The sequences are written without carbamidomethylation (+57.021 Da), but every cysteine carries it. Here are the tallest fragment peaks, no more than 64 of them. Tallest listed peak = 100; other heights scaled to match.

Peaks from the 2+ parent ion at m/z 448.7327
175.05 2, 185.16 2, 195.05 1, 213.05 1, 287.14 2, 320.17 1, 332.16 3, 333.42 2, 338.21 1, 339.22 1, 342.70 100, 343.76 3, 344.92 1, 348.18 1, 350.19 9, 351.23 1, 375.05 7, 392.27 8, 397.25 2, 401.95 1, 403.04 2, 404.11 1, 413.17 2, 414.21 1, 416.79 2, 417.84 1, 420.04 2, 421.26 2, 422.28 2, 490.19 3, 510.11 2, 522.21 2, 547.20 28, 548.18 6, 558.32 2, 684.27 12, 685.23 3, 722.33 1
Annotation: 175.05 [y1], 185.16 [a2], 332.16 [b3-H2O], 342.70 [y6²⁺], 350.19 [b3], 351.23 [b3 isotope], 375.05 [y3], 392.27 [y7²⁺], 490.19 [y4], 547.20 [y5], 548.18 [y5 isotope], 684.27 [y6], 685.23 [y6 isotope]
Candidate: LVHGDAER (confidence 99%)
Modified residues: none | Elemental formula: C37H61N13O13 | Theoretical neutral mass: 895.4512 Da | Error: -0.4 ppm | Share of listed intensity explained: 83% | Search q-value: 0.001 | Neutral mass: 895.451 Da | Stretches of unproven order: A6-E7

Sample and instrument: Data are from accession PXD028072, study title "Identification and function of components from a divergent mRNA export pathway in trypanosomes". Species: Trypanosoma cruzi Dm28c. The sample: strain: Dm28c; genotype: wild type. Enzymatic digestion was performed using trypsin. Instrument of acquisition: LTQ Orbitrap XL ETD. Fragment masses are of low resolution, good to about 0.5 m/z.